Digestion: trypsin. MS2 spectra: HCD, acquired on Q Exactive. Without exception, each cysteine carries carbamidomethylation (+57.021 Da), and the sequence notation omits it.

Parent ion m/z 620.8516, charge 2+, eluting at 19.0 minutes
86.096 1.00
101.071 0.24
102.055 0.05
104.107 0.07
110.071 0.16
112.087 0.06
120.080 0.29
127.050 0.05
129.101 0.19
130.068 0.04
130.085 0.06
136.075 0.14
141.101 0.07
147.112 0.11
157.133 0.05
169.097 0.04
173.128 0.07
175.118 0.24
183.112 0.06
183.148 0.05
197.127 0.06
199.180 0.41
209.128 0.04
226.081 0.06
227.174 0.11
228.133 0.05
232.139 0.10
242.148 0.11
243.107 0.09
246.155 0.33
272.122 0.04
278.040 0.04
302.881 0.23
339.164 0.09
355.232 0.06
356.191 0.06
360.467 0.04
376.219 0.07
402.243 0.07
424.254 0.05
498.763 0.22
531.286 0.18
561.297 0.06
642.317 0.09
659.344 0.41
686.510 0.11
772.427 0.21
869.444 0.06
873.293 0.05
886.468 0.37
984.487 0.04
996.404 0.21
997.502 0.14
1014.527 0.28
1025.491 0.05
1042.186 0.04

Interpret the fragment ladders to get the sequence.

Precursor (2+) at m/z 620.8516: neutral mass 1239.689 Da.

y ions in order from the C-terminus, measured from water plus a proton (19.018):
y1 175.118: +156.100 = R
y3 402.243: +227.125 = a gap (could be A + R, or L/I + N, or Q + V, in either order)
y4 531.286: +129.043 = E
y5 659.344: +128.058 = Q
y6 772.427: +113.083 = L/I
y7 886.468: +114.041 = N
y8 1014.527: +128.059 = Q
The gap from the last y ion to the whole peptide (MH+) is 226.17, which corresponds to possibly L/I + L/I

With a proton (1.007) as the starting point, the b ladder from the N-terminus reads:
b2 227.174: +226.167 = possibly L/I + L/I
b3 355.232: +128.058 = Q

Partial sequence: (226.167 Da)QNLQE(227.125 Da)R. Each L may be isoleucine.

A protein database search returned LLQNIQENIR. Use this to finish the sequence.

LL accounts for the 226.167 gap (calc. 226.168).
NI accounts for the 227.125 gap (calc. 227.127).
Its calculated mass is 1239.694 Da, and the precursor gives 1239.689.

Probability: 99%
Peak identities:
86.096 immonium L/I
101.071 immonium Q
102.055 immonium E
112.087 immonium R-17
175.118 y1
199.180 a2
227.174 b2
228.133 internal-NI
242.148 internal-LQ
243.107 internal-QN
355.232 b3
356.191 internal-LQN
402.243 y3
498.763 y8-18^2+
531.286 y4
642.317 y5-17
659.344 y5
772.427 y6
869.444 y7-17
886.468 y7
997.502 y8-17
1014.527 y8